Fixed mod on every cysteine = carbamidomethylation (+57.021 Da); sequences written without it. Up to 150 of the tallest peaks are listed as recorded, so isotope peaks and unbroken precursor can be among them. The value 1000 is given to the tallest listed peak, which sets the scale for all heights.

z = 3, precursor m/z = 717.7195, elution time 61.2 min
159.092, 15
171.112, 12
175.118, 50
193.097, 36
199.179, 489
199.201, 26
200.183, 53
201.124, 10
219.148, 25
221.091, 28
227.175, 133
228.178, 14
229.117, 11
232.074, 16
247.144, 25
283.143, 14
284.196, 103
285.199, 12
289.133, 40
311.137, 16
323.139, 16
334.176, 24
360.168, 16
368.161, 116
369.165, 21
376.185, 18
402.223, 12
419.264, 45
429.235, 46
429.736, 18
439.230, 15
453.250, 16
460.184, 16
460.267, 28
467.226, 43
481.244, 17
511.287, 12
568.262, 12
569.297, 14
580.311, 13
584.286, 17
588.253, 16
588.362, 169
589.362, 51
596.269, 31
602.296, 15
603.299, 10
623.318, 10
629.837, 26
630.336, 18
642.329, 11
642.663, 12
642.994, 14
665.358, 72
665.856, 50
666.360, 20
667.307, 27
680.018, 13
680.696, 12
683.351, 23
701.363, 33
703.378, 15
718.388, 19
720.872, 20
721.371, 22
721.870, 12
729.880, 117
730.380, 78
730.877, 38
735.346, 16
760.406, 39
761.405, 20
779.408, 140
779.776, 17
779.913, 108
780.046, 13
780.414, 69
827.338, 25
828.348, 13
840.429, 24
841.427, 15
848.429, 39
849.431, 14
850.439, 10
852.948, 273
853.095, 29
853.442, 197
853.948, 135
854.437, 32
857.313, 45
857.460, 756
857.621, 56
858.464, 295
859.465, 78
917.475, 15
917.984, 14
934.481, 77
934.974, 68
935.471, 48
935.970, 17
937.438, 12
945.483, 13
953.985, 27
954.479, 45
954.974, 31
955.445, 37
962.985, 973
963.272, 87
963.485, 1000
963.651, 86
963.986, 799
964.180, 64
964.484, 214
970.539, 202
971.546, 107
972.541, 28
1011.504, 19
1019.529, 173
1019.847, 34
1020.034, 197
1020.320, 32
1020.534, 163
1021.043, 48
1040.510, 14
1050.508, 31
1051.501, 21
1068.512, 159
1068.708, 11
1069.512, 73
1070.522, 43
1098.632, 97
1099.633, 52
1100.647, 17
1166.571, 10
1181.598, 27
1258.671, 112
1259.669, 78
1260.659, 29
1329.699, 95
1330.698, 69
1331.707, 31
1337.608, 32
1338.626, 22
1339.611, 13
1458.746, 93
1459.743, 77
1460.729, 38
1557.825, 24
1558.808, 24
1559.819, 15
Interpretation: IIGYFVEACKLPGDKWVR, 0.99
Bond coverage: 16 of 17; Protein match: Titin (Ttn, A2ASS6); Neutral mass: 2150.137 Da; Order taken from the database: W16-V17
Fragment ions:
m/z 159.09: imm. W
m/z 171.11: IG internal
m/z 175.12: y1
m/z 193.10: GY-CO internal
m/z 199.18: a2
m/z 200.18: a2 isotope
m/z 201.12: VE-CO internal
m/z 219.15: FV-CO internal
m/z 221.09: GY internal
m/z 227.18: b2
m/z 228.18: b2 isotope
m/z 229.12: VE internal
m/z 232.07: AC internal
m/z 247.14: FV internal
m/z 283.14: YF-CO internal
m/z 284.20: b3
m/z 285.20: b3 isotope
m/z 289.13: CK internal
m/z 311.14: YF internal
m/z 334.18: IGY internal
m/z 360.17: ACK internal
m/z 368.16: GYF internal
m/z 369.17: GYF internal isotope
m/z 376.19: FVE internal
m/z 429.24: y7++
m/z 429.74: y7++ isotope
m/z 460.18: VEAC internal
m/z 460.27: y3
m/z 467.23: GYFV internal
m/z 481.24: IGYF internal
m/z 588.36: y4
m/z 589.36: y4 isotope
m/z 623.32: y15+++
m/z 629.84: y10++
m/z 630.34: y10++ isotope
m/z 642.33: y16+++
m/z 642.66: y16+++ isotope
m/z 642.99: y16+++ 2nd isotope
m/z 665.36: y11++
m/z 665.86: y11++ isotope
m/z 666.36: y11++ 2nd isotope
m/z 680.02: y17+++
m/z 683.35: PGDKWV internal
m/z 703.38: y5
m/z 720.87: y12-H2O++
m/z 721.37: y12-NH3++
m/z 721.87: y12-NH3++ isotope
m/z 729.88: y12++
m/z 730.38: y12++ isotope
m/z 730.88: y12++ 2nd isotope
m/z 760.41: y6
m/z 761.41: y6 isotope
m/z 779.41: y13++
m/z 779.91: y13++ isotope
m/z 780.41: y13++ 2nd isotope
m/z 840.43: y7-NH3
m/z 841.43: y7-NH3 isotope
m/z 852.95: y14++
m/z 853.44: y14++ isotope
m/z 853.95: y14++ 2nd isotope
m/z 857.46: y7
m/z 858.46: y7 isotope
m/z 859.47: y7 2nd isotope
m/z 934.48: y15++
m/z 934.97: y15++ isotope
m/z 935.47: y15++ 2nd isotope
m/z 935.97: y15++ 3rd isotope
m/z 953.99: y16-H2O++
m/z 954.48: y16-NH3++
m/z 954.97: y16-NH3++ isotope
m/z 962.99: y16++
m/z 963.49: y16++ isotope
m/z 963.99: y16++ 2nd isotope
m/z 964.48: y16++ 3rd isotope
m/z 970.54: y8
m/z 971.55: y8 isotope
m/z 972.54: y8 2nd isotope
m/z 1019.53: y17++
m/z 1020.03: y17++ isotope
m/z 1020.53: y17++ 2nd isotope
m/z 1021.04: y17++ 3rd isotope
m/z 1098.63: y9
m/z 1099.63: y9 isotope
m/z 1181.60: b10
m/z 1258.67: y10
m/z 1259.67: y10 isotope
m/z 1329.70: y11
m/z 1330.70: y11 isotope
m/z 1331.71: y11 2nd isotope
m/z 1458.75: y12
m/z 1459.74: y12 isotope
m/z 1557.83: y13

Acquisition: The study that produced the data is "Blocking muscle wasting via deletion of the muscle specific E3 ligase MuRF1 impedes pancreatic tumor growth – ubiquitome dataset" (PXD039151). The sample was taken from Mus musculus. The study asks whether the muscle-specific E3 ubiquitin ligase MuRF1 is required for muscle wasting caused by pancreatic cancer. Wild-type and MuRF1 knockout mice received orthotopic KPC pancreatic tumor cells or saline (sham), and tibialis anterior muscles were collected over tumor progression. This dataset covers the ubiquitinome, measured on pooled muscle samples per group. Recorded for this sample: material: tibialis anterior muscle (pooled); extract: diGly (K-ε-GG) ubiquitin remnant peptide enrichment. Enzymatic digestion was performed using trypsin. Spectra were recorded on Orbitrap Fusion Lumos using HCD fragmentation.